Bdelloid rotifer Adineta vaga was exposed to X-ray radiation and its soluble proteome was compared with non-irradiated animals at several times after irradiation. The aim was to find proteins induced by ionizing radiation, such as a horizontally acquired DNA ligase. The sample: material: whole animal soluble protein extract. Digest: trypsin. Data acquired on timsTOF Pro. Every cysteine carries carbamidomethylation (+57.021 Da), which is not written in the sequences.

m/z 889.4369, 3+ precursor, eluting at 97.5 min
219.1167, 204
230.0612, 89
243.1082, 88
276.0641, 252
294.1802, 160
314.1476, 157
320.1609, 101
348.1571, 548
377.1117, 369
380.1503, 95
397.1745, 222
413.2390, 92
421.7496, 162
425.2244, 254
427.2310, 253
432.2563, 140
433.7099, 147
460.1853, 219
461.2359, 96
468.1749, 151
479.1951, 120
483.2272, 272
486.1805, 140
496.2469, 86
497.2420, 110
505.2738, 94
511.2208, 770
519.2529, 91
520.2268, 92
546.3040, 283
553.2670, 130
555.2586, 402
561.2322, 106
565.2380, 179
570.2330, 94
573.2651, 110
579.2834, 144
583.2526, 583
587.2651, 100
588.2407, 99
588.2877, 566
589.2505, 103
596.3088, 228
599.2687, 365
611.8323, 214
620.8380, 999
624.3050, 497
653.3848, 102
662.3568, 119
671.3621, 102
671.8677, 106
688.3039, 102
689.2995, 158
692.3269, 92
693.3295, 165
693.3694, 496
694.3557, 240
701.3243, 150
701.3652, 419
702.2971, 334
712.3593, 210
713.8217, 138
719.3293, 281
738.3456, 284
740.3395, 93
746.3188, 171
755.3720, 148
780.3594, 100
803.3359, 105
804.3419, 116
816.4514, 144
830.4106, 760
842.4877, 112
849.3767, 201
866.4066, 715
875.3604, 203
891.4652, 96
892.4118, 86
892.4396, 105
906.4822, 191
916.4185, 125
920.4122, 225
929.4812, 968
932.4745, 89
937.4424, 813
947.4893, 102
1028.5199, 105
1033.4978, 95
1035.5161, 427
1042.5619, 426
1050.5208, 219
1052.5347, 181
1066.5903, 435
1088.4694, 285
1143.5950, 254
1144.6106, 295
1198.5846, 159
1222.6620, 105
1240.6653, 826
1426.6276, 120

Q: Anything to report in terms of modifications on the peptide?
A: Nope.

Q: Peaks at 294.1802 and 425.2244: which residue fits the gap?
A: Observed 131.0442, residue mass 131.0405, matched to methionine (M).

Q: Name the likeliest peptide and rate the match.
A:
  AFEYINQAICDTPTLVELYMFK 99%

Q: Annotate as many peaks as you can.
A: y_2 at 294.1802; y_3 at 425.2244; y_4 at 588.2877; y_5 at 701.3652; y_6 at 830.4106; y_7 at 929.4812; y_8 at 1042.5619; y_9 at 1143.5950; y_10 at 1240.6653; y_10 2+ at 620.8380; y_11 2+ at 671.3621; b_2 at 219.1167; b_3 at 348.1571; b_4 at 511.2208; b_5 at 624.3050; b_6 at 738.3456; b_7 at 866.4066; b_8 at 937.4424; b_9 at 1050.5208; b_12 at 1426.6276; y_10-H2O at 1222.6620; y_10-H2O 2+ at 611.8323; y_11-H2O 2+ at 662.3568; y_15-NH3 2+ at 892.4396; b_7-NH3 at 849.3767; b_8-NH3 at 920.4122; b_9-NH3 at 1033.4978; a_3 at 320.1609; a_4 at 483.2272; a_5 at 596.3088; internal-NQ at 243.1082; internal-CD at 276.0641; internal-NQA at 314.1476; internal-CDT at 377.1117; internal-TPTL at 413.2390; internal-INQA at 427.2310; internal-AICD at 460.1853; internal-YINQ at 519.2529; internal-FEYI at 553.2670; internal-PTLVEL at 653.3848; y_11 2+ iso1 at 671.8677

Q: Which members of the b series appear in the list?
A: b2, b3, b4, b5, b6, b7, b8, b9 and b12.